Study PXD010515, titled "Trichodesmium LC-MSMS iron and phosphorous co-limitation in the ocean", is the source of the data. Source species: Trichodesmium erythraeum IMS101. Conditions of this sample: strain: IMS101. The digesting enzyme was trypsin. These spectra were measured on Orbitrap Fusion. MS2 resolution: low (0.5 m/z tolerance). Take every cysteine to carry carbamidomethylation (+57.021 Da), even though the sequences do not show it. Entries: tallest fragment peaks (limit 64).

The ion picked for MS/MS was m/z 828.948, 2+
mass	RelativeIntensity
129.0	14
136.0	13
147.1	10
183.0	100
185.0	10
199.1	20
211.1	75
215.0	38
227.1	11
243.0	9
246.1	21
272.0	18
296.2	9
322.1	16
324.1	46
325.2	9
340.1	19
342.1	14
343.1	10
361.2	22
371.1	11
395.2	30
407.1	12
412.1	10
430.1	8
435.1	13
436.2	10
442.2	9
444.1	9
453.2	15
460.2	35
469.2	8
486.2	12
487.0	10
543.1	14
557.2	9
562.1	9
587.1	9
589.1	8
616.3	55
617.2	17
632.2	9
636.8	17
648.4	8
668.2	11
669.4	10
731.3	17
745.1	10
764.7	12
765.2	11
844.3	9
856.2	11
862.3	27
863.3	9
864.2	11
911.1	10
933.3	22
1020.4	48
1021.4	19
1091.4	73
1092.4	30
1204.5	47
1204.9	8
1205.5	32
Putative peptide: EIPIIASAMDGVVDVK
Estimated confidence: near certain, 99%
Elemental formula: C73H125N17O24S
Monoisotopic mass: 1655.8804 Da
Intensity explained: 47%
Backbone bonds with an ion: 13 of 15
Precursor neutral mass: 1655.881 Da
Annotated peaks: 147.1 is y1, 246.1 is y2, 361.2 is y3, 460.2 is y4, 616.3 is y6, 731.3 is y7, 862.3 is y8, 933.3 is y9, 1020.4 is y10, 1091.4 is y11, 1204.5 is y12, 243.0 is b2, 340.1 is b3, 453.2 is b4, 129.0 is y1-H2O, 442.2 is y4-H2O, 844.3 is y8-H2O, 322.1 is b3-H2O, 435.1 is b4-H2O, 215.0 is a2, 617.2 is y6 isotope, 863.3 is y8 isotope, 1021.4 is y10 isotope, 1092.4 is y11 isotope